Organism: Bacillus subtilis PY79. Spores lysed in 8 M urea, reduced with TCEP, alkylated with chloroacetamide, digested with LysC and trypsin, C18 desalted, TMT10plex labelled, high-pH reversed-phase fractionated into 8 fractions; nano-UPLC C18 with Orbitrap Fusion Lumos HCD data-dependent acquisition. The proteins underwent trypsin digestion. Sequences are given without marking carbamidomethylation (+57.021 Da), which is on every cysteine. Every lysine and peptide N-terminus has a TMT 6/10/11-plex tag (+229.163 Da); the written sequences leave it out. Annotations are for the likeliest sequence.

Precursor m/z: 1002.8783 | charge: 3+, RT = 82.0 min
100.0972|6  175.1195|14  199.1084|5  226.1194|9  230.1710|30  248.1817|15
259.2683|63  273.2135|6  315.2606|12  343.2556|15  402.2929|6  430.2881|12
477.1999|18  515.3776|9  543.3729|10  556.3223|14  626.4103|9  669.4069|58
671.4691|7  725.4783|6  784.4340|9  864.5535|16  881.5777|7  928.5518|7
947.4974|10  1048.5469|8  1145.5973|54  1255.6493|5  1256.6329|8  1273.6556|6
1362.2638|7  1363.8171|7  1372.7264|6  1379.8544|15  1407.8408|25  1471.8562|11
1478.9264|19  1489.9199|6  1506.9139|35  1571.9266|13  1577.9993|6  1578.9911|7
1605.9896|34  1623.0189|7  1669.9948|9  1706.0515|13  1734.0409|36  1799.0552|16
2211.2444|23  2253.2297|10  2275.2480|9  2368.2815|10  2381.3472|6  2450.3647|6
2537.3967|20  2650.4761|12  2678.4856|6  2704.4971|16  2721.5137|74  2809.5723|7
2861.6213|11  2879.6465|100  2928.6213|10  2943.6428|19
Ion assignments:
175.1195 y1
343.2556 b1
430.2881 b2
543.3729 b3
1471.8562 b11
1669.9948 b13
556.3223 y6-CH4SO
669.4069 y7-CH4SO
784.4340 y8-CH4SO
947.4974 y9-CH4SO
1048.5469 y10-CH4SO
1145.5973 y11-CH4SO
1273.6556 y12-CH4SO
1372.7264 y13-CH4SO
2253.2297 y21-CH4SO
626.4103 b4-CH4SO
725.4783 b5-CH4SO
881.5777 b6-CH4SO
928.5518 b6-NH3
1605.9896 b13-CH4SO
315.2606 a1
402.2929 a2
515.3776 a3
230.1710 tag ion
Match: LSLM[Oxidation]VRPQLSTVVQPTYDIGAVAM[Oxidation]R - strong
Modified residues: oxidation on M4 and oxidation on M24
Elemental formula: C129[13C]4H225N34[15N]O39S2
Error: -3.8 ppm
Matched intensity: 35%
Bonds covered: 6 of 24
From protein: Catabolite control protein A (ccpA, P25144)
Protein's organism: Bacillus subtilis
Observed mass: 3005.613 Da
Order not fixed by the main ion series: M4-T11, Q14-M24